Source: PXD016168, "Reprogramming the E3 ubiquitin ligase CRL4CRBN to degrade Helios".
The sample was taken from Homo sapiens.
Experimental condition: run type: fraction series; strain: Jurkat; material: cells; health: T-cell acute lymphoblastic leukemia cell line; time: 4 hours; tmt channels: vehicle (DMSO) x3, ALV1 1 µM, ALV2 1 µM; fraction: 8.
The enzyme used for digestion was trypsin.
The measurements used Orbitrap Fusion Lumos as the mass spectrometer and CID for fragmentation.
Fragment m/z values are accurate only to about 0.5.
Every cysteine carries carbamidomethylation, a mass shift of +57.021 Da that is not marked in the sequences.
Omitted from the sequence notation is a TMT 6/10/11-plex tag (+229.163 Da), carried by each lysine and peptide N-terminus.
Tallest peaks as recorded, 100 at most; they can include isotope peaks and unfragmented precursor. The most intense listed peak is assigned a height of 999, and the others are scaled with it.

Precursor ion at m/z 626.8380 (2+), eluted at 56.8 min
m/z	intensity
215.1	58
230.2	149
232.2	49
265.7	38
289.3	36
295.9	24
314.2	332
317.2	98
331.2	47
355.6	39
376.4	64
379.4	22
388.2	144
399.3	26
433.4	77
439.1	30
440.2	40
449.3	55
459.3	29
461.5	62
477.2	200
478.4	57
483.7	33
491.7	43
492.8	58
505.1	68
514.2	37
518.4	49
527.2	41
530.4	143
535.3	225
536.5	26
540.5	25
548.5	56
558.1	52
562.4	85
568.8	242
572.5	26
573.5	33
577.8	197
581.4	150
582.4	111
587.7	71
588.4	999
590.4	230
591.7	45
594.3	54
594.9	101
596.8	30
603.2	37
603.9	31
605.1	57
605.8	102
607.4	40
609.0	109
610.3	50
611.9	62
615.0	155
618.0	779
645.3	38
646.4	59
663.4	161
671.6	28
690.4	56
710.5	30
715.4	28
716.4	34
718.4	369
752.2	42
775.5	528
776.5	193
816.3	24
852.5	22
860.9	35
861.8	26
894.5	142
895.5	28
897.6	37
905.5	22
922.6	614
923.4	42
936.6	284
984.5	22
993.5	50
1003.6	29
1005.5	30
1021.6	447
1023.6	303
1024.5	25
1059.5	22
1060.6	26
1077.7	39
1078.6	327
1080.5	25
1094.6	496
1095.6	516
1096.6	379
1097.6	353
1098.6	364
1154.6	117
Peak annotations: 232.2: y2 +GR, 331.2: y3 +V, 535.3: y5 +GF, 663.4: y6 +Q, 776.5: y7 +L, 936.6: y8 +C, 317.2: b1 +S, 477.2: b2 +C, 590.4: b3 +L, 718.4: b4 +Q, 775.5: b5 +G, 922.6: b6 +F, 1021.6: b7 +V, 1078.6: b8 +G, 314.2: y3-NH3, 518.4: y5-NH3, 646.4: y6-NH3, 459.3: b2-H2O, 905.5: b6-NH3, 1003.6: b7-H2O, 1060.6: b8-H2O, 289.3: a1, 449.3: a2, 562.4: a3, 690.4: a4, 894.5: a6, 618.0: p-H2O++, 536.5: y5 isotope, 923.4: b6 isotope
Sequence: SCLQGFVGR, 99%
Modified residues: only the fixed ones
Precursor error: +1.4 ppm
Matched intensity: 43%
Backbone bonds with an ion: 8 of 8
From protein: Uncharacterized protein CXorf38 (CXorf38, Q8TB03)
Residues: 30-38